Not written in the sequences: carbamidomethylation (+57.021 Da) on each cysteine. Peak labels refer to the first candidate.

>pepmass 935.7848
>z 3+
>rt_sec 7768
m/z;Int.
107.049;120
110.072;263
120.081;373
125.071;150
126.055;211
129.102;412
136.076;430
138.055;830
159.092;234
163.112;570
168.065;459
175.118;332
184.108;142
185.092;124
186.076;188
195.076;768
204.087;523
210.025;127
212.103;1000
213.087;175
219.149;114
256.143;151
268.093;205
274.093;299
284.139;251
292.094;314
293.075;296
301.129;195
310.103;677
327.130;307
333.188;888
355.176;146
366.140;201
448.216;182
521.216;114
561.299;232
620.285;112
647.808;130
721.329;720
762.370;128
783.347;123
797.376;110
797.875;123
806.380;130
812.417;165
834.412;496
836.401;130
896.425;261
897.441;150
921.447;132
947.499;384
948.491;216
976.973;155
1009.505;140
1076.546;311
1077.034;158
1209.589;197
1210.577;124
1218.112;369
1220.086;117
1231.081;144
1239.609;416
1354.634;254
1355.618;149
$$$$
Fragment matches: 175.118 is y1 +R | 333.188 is y3 +GT | 448.216 is y4 +D | 561.299 is y5 +L | 721.329 is y6 +C | 834.412 is y7 +L | 947.499 is y8 +L | 1076.546 is y9 +E | 1239.609 is y10 +Y | 1354.634 is y11 +D | 806.380 is y13^2+ +EK | 976.973 is y16^2+ +NLN | 1218.112 is y20^2+ | 797.376 is y13-18^2+ | 797.875 is y13-17^2+ | 1209.589 is y20-17^2+ | 355.176 is PWA internal | 136.076 is immonium Y | 159.092 is immonium W
Top candidate: [Carbamyl]-NPDPWAKNLNEKDYELLCLDGTR isolated at M+1
Reliability: probable, 90%
Elemental formula: C121H186N34O41S
Intensity explained: 34%
Taxon: Homo sapiens
Precursor neutral mass: 2804.333 Da (M+1 peak)

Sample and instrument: The sample is from Homo sapiens. Protease: trypsin. Fragmentation = HCD.